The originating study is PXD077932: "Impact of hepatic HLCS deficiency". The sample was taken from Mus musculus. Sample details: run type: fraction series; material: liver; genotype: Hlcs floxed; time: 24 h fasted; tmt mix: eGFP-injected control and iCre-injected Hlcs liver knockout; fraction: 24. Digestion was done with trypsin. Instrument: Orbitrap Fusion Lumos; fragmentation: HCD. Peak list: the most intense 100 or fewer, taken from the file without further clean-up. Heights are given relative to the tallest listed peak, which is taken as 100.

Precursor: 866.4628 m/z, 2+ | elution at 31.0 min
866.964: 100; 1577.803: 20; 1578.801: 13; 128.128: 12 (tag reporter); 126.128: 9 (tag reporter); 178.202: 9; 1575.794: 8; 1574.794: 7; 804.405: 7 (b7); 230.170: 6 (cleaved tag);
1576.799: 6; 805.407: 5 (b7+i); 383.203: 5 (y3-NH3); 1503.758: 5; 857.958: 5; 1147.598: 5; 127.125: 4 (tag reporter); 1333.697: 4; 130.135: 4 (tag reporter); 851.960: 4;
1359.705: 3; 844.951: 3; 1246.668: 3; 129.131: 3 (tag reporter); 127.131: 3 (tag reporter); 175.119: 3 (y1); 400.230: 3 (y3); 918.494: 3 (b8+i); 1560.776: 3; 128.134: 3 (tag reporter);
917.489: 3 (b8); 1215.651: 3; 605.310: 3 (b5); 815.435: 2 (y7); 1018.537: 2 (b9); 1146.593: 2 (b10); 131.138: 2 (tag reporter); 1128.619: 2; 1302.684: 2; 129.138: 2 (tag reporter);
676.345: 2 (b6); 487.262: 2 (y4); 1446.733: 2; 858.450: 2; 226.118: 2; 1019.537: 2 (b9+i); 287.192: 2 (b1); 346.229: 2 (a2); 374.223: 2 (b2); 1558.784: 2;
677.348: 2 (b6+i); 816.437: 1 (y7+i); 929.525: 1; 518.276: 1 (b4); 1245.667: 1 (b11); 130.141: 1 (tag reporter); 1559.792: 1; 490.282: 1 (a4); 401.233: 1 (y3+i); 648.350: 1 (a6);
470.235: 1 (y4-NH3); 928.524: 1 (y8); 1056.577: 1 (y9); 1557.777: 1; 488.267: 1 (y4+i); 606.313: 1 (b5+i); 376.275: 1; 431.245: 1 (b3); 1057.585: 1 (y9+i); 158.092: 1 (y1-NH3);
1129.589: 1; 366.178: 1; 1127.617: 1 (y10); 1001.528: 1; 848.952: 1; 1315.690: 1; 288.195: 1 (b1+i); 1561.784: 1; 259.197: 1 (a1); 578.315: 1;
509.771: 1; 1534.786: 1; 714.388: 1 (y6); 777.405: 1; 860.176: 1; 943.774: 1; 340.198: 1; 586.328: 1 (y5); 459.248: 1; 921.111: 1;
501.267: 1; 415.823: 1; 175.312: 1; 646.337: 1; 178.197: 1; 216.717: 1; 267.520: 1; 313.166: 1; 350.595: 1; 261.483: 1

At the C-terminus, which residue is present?
Residue: arginine (R).

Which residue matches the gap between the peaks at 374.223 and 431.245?
That is a gap of 57.022, so it matches glycine (G) (residue mass 57.021).

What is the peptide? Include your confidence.
[TMT6plex]-GSGSSAQITQVSPQR, probability 99%